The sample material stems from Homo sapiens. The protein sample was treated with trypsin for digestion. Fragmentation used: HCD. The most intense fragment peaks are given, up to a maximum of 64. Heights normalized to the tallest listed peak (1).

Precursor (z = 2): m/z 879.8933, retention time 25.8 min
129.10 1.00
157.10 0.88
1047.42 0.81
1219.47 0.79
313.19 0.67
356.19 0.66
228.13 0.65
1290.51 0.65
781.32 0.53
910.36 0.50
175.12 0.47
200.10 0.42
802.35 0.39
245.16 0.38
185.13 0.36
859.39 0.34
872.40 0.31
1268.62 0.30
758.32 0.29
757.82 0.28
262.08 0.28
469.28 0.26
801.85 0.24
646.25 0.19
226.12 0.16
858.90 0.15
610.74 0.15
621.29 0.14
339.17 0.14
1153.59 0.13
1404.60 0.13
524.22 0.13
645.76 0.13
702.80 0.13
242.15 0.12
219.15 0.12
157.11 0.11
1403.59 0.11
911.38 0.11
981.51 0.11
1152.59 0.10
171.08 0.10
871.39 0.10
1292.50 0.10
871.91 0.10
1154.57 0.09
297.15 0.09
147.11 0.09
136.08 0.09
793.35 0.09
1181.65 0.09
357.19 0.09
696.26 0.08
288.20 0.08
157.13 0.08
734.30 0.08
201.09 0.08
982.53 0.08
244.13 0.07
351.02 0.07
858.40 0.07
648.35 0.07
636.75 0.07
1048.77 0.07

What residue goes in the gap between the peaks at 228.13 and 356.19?
The residue mass of glutamine (Q) is 128.06, which matches the gap of 128.06.

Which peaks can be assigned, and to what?
129.10 -> a1; 157.10 -> b1; 157.11 -> y1-H2O; 157.13 -> internal LA-CO; 175.12 -> y1; 185.13 -> internal LA; 200.10 -> internal AQ; 228.13 -> b2; 242.15 -> internal QL; 313.19 -> internal AQL; 339.17 -> b3-NH3; 356.19 -> b3; 469.28 -> b4; 524.22 -> y9++; 621.29 -> y6; 636.75 -> y12-H2O++; 645.76 -> y12++; 757.82 -> y14-NH3++; 758.32 -> y14-NH3++ isotope; 781.32 -> y7; 801.85 -> y15++; 802.35 -> y15++ isotope; 871.39 -> p-NH3++; 910.36 -> y8; 1047.42 -> y9; 1219.47 -> y11; 1290.51 -> y12; 1403.59 -> y13; 1404.60 -> y13 isotope

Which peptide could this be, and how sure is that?
[Carbamyl]-LAQLAGDHEC[Carbamidomethyl]GSSSQR, 0.99

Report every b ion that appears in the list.
b1, b2, b3 and b4.